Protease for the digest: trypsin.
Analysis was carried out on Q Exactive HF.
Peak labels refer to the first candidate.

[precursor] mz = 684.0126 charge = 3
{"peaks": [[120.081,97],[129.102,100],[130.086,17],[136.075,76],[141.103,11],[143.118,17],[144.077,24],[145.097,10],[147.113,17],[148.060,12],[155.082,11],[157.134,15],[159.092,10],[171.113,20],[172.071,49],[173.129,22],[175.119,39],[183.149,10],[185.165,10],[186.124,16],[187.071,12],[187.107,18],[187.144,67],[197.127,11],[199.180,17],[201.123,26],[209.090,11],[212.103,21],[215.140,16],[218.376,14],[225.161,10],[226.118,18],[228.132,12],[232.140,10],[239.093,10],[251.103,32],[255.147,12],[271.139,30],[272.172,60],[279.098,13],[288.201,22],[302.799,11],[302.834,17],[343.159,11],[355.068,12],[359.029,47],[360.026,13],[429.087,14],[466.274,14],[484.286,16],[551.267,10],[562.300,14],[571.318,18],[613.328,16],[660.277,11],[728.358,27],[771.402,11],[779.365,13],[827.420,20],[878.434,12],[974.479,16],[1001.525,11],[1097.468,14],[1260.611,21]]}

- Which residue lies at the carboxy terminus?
  Lysine, symbol K.

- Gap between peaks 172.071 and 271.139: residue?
  The gap amounts to 99.068; the matching residue is valine (V) at residue mass 99.068.

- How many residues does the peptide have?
  A total of 19 residues.

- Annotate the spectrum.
  120.08 is immonium F | 129.10 is y1-H2O | 130.09 is y1-NH3 | 136.08 is immonium Y | 144.08 is a2 | 147.11 is y1 | 172.07 is b2 | 271.14 is b3 | 466.27 is y4-H2O | 484.29 is y4 | 613.33 is y5 | 728.36 is y6 | 827.42 is y7 | 974.48 is y8 | 1260.61 is y12

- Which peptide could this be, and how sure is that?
  NGVDYIKGTGAFVDEHTVK 99%

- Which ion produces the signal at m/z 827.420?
  For m/z 827.420, the assignment is y7: the last 7 residues (VDEHTVK), charge 1+.

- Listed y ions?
  y1, y4, y5, y6, y7, y8 and y12.

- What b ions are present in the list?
  b2 and b3.